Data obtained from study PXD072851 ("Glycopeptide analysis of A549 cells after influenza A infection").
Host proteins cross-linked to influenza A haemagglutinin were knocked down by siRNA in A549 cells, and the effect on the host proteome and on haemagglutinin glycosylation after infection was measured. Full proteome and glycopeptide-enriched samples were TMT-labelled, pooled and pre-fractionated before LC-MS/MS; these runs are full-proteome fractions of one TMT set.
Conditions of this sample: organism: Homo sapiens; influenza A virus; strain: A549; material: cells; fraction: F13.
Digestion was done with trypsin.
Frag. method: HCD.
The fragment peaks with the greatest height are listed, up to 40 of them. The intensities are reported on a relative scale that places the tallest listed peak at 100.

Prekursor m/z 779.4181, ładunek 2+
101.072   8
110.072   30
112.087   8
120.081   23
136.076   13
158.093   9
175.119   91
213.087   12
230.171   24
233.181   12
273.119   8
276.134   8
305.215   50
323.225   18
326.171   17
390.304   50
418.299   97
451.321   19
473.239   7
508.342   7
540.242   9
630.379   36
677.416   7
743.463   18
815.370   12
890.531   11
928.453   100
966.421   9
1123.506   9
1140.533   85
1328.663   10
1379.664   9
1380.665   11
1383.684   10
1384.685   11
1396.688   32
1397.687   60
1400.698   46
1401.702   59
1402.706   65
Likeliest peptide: [+304.2071]-LPDIFQSYDR [99%]
Chemical formula: C65[13C]7H109N15[15N]2O21
Mass error: +3.7 ppm
Share of listed intensity explained: 61%
Order not shown by the fragments: P2-D3, S7-D9
Ion assignments:
y1 175.119
y4 540.242
y6 815.370
y7 928.453
y9 1140.533
b1 418.299
b3 630.379
b4 743.463
b5 890.531
y1-NH3 158.093
y2-NH3 273.119
y9-NH3 1123.506
a1 390.304
int(PD) 213.087
int(FQ) 276.134
int(PDI) 326.171
int(PDIF) 473.239
immonium Q 101.072
immonium R-NH3 112.087
immonium F 120.081
immonium Y 136.076
intact tag 305.215